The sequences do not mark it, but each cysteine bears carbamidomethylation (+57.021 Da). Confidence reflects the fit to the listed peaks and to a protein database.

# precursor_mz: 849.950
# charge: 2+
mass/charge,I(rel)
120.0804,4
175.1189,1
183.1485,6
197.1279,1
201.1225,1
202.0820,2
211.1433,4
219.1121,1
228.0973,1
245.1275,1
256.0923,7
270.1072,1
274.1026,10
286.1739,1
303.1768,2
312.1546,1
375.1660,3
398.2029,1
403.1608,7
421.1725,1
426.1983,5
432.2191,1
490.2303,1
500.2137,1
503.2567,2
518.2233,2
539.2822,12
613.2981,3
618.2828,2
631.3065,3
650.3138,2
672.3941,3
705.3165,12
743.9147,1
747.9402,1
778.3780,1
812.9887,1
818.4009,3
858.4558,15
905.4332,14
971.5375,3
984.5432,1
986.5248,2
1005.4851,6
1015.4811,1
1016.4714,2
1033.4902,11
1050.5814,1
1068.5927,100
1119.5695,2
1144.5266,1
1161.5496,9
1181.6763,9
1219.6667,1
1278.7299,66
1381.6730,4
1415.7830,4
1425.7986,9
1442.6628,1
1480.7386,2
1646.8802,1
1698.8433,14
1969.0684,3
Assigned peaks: 286.17 is y2 | 672.39 is y6 | 858.46 is y8 | 971.54 is y9 | 1068.59 is y10 | 1181.68 is y11 | 1278.73 is y12 | 1425.80 is y13 | 274.10 is b3 | 421.17 is b4 | 518.22 is b5 | 631.31 is b6 | 1050.58 is y10-H2O | 256.09 is b3-H2O | 403.16 is b4-H2O | 500.21 is b5-H2O | 613.30 is b6-H2O | 490.23 is a5 | 183.15 is int(PL-CO) | 201.12 is int(VT) | 211.14 is int(PL) | 245.13 is int(FP) | 120.08 is imm. F
Rank 1: DGTFPLPIGESVTVTR[Label:13C(6)15N(4)] (99%)
Modified residues: a heavy SILAC label on R16; Molecular formula: C69[13C]6H121N15[15N]4O25; Explained intensity: 65%; Bond coverage: 8 of 15; Protein match: Intercellular adhesion molecule 1 (ICAM1, P05362); Location: 434-449; Observed mass: 1697.885 Da; Stretches of unproven order: D1-T3, G9-E10, S11-V14, T15-R16

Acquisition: Sample source (organism): Homo sapiens. Sample conditions: strain: Jurkat T cells with heavy-labelled Raji B cells; material: PD-1-OST affinity-purified complexes from cell lysate; extract: Strep-Tactin affinity purification. The peptides come from proteins digested with trypsin. Spectra from Orbitrap Fusion Lumos. Charge deconvolution was applied to those fragments whose charge was readable.